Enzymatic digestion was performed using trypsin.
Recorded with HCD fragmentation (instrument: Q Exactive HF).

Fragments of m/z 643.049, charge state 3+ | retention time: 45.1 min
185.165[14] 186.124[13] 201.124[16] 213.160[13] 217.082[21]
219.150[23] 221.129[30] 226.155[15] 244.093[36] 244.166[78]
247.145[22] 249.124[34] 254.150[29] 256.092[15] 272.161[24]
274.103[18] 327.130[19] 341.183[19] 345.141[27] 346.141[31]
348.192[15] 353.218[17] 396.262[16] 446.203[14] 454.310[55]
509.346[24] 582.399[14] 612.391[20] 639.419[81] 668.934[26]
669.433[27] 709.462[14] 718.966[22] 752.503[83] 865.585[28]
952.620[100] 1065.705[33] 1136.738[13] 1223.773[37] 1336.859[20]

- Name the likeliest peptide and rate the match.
  AGDTFVLSAISILGKPLPK
Posterior probability: 0.99

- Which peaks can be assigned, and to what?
  244.166 -> y2+; 582.399 -> y5+; 639.419 -> y6+; 752.503 -> y7+; 865.585 -> y8+; 952.620 -> y9+; 1065.705 -> y10+; 1136.738 -> y11+; 1223.773 -> y12+; 612.391 -> y12++; 1336.859 -> y13+; 668.934 -> y13++; 244.093 -> b3+; 345.141 -> b4+; 226.155 -> y2-H2O+; 709.462 -> y14-H2O++; 327.130 -> b4-H2O+; 185.165 -> internal VL-CO; 186.124 -> internal GK; 201.124 -> internal LS; 213.160 -> internal VL; 217.082 -> internal DT; 219.150 -> internal FV-CO; 221.129 -> internal TF-CO; 247.145 -> internal FV; 249.124 -> internal TF; 254.150 -> internal LSA-H2O; 256.092 -> internal GDT-H2O; 272.161 -> internal LSA; 274.103 -> internal GDT; 348.192 -> internal TFV; 396.262 -> internal LGKP; 669.433 -> y13++ iso1